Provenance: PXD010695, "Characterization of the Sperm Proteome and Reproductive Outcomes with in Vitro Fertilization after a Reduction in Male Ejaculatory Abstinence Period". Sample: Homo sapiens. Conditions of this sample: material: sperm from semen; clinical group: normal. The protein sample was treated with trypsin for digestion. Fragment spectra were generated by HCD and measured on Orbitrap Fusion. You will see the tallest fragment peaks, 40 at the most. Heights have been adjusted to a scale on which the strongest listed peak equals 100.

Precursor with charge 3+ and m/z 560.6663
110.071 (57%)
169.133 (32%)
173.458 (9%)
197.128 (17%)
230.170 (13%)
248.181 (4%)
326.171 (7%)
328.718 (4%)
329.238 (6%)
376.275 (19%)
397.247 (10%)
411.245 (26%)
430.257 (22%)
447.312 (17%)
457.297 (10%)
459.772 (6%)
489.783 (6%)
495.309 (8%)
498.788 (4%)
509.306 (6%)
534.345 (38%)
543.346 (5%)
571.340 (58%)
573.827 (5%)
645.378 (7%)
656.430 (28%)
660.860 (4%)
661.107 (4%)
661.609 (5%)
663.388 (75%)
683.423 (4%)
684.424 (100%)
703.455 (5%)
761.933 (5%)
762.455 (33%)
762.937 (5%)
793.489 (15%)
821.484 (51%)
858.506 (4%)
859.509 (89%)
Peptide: (tmt)-VQNIHPVESAK(tmt)
Match confidence: 99%
Modified residues: a TMT 6/10/11-plex tag on the N-terminus and a TMT 6/10/11-plex tag on K11; Elemental formula: C69[13C]8H128N18[15N]2O21; Mass error: -0.1 ppm; Matched intensity: 91%
Explained peaks: {"684.424": "b4", "859.509": "y6", "663.388": "y4", "571.340": "b3", "110.071": "Imm-H", "821.484": "b5", "534.345": "y3", "762.455": "y5", "169.133": "int. PV-28", "656.430": "a4", "411.245": "b5^2", "430.257": "y6^2", "376.275": "y1", "197.128": "int. PV", "447.312": "y2", "793.489": "a5", "230.170": "cleaved tag", "457.297": "b2", "326.171": "int. PVE", "645.378": "y4-18", "459.772": "b6^2", "509.306": "b7^2", "329.238": "b1", "489.783": "y7-18^2", "543.346": "a3", "573.827": "b8^2", "498.788": "y7^2"}